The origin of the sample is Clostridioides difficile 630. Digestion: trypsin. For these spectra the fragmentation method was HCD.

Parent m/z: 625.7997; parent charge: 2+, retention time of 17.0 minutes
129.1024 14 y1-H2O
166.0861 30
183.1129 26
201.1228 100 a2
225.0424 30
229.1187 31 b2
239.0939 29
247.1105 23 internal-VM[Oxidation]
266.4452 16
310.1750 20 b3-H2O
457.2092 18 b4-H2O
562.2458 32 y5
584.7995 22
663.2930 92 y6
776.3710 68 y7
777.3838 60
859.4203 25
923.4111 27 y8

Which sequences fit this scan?
EVVM[Oxidation]LTGDNEK [secure, 99%]